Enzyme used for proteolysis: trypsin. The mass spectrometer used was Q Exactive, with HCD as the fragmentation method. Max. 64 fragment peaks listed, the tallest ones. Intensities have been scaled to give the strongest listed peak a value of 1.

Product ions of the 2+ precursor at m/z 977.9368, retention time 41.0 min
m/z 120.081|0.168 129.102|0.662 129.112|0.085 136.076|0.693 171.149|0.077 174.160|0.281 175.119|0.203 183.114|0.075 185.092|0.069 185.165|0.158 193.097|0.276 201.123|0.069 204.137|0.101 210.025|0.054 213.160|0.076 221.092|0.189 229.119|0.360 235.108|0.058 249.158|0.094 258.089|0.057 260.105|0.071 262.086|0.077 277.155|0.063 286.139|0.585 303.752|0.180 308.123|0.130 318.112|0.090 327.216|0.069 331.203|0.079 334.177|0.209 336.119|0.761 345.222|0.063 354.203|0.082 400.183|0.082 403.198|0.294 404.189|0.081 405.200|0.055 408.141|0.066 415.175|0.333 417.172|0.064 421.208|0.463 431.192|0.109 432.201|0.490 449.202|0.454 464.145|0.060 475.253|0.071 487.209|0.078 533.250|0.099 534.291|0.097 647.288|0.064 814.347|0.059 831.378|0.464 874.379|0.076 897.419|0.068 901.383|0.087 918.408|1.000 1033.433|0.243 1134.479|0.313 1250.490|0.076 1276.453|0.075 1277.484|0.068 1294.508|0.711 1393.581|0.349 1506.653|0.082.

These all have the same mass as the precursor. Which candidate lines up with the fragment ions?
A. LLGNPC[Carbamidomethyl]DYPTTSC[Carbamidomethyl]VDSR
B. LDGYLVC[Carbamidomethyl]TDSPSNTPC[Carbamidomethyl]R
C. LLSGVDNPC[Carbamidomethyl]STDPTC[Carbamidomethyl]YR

B, that is, LDGYLVC[Carbamidomethyl]TDSPSNTPC[Carbamidomethyl]R.

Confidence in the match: 0.99
Ions assigned: 129.112 immonium R, 136.076 immonium Y, 175.119 y1, 185.092 int. SP, 185.165 int. LV-CO, 193.097 int. GY-CO, 201.123 a2, 213.160 int. LV, 221.092 int. GY, 229.119 b2, 249.158 int. YL-CO, 258.089 int. PC[Carbamidomethyl], 260.105 int. VC[Carbamidomethyl], 262.086 int. C[Carbamidomethyl]T, 277.155 int. YL, 286.139 b3, 334.177 int. GYL, 336.119 int. DGY, 400.183 int. PSNT, 415.175 y3-NH3, 421.208 a4, 431.192 b4-H2O, 432.201 y3, 449.202 b4, 464.145 int. C[Carbamidomethyl]TDS, 533.250 y4, 647.288 y5, 814.347 y7-NH3, 831.378 y7, 901.383 y8-NH3, 918.408 y8, 1033.433 y9, 1134.479 y10, 1277.484 y11-NH3, 1294.508 y11, 1393.581 y12, 1506.653 y13